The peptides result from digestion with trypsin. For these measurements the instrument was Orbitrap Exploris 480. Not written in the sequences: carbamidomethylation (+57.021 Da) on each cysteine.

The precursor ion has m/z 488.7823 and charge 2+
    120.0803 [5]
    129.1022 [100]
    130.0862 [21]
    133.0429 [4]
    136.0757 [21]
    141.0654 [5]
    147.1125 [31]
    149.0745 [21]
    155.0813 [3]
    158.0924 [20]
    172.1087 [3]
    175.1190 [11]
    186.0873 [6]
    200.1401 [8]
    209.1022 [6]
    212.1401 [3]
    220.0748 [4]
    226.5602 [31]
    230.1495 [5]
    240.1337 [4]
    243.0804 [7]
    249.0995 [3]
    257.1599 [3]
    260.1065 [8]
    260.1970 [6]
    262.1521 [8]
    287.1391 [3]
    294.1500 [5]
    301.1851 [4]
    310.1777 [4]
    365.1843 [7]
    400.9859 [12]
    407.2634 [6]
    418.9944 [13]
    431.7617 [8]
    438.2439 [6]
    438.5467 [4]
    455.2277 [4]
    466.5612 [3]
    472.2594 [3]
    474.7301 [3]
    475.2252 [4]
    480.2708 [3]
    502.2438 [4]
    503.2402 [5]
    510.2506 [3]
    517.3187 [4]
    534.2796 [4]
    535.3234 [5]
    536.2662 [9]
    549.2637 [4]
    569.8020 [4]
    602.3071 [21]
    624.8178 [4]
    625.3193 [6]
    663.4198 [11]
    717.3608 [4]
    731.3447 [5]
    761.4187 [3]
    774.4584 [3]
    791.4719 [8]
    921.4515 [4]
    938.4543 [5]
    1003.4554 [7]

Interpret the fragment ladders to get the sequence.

The 2+ precursor ion, m/z 488.7823, has neutral mass 975.550 Da.

The y ladder begins at 19.018 (water plus a proton) and is read from the C-terminus:
y1 147.1125: +128.0947 = K
y2 260.1970: +113.0845 = L/I
y3 407.2634: +147.0664 = F
y4 535.3234: +128.0600 = Q
y5 663.4198: +128.0964 = K
y6 791.4719: +128.0521 = Q
Intact peptide (MH+) less the final y ion: 185.09 = perhaps A + N, or G + Q (order unknown)

We read the b series from the N-terminus, starting from a proton (1.007):
b2 186.0873: +185.0800 = perhaps A + N, or G + Q (order unknown)
b? 717.3608: +531.2735 = an unassigned stretch
Mass difference, last b ion to MH+ minus H2O: 241.19 = perhaps K + L/I (order unknown)

Reading, N- to C-terminus: <gap 185.0800>QKQFLK (unresolved stretches are given as masses). Any L could be I.

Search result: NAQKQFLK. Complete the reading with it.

185.0800 = NA (calculated 185.080)
Calculated mass 975.550 Da; observed 975.550 Da.

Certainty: 99%
What each peak is: 120.0803 is F immonium | 129.1022 is y_1-H2O+ | 130.0862 is y_1-NH3+ | 147.1125 is y_1+ | 158.0924 is a_2+ | 186.0873 is b_2+ | 260.1970 is y_2+ | 407.2634 is y_3+ | 431.7617 is y_7++ | 480.2708 is p-NH3++ | 535.3234 is y_4+ | 663.4198 is y_5+ | 717.3608 is b_6+ | 774.4584 is y_6-NH3+ | 791.4719 is y_6+